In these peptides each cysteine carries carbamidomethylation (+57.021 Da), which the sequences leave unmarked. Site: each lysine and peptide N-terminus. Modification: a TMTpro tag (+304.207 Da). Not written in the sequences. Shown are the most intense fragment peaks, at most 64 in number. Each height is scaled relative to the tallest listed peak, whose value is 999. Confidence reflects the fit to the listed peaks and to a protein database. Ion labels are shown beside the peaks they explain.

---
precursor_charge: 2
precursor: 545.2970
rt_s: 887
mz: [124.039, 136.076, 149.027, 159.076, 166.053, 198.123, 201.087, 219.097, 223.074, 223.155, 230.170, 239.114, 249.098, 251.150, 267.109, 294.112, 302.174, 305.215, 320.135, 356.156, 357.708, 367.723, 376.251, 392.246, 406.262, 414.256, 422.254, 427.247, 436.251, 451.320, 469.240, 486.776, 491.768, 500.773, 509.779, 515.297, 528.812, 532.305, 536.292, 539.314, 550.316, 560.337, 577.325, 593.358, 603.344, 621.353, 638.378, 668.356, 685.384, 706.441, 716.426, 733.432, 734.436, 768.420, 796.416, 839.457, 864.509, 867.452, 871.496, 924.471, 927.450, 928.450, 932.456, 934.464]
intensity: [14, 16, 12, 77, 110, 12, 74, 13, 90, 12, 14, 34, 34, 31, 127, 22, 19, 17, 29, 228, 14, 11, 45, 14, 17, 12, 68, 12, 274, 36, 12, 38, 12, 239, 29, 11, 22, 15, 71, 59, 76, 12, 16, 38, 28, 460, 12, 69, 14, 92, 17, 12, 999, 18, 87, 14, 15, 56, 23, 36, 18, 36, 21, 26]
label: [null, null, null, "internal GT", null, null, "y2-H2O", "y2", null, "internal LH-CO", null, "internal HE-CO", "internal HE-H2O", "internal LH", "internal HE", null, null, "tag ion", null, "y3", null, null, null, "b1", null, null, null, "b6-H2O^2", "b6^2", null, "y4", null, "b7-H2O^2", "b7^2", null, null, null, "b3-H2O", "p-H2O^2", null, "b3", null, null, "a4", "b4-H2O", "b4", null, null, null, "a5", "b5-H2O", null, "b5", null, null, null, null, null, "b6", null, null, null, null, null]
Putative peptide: SGTALHEA
Match confidence: high, 99%
Modified residues: only the fixed ones
Chemical formula: C40[13C]7H77N11[15N]2O16
Calculated monoisotopic mass: 1088.5787 Da
Backbone bonds with an ion: 6 of 7
Taxon: Mus musculus
Observed mass: 1088.579 Da
Specificity: one end was not made by the enzyme
Stretches of unproven order: G2-T3

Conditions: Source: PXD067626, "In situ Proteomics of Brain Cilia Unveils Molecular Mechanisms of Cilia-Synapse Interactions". Sample source (organism): Mus musculus. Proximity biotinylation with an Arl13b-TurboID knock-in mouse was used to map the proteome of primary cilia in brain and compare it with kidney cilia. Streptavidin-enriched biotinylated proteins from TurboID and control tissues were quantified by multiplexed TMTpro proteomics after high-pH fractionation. The sample: extract: streptavidin-enriched biotinylated proteins; fraction: fraction 2. The peptides come from proteins digested with trypsin. Fragmentation was done with HCD.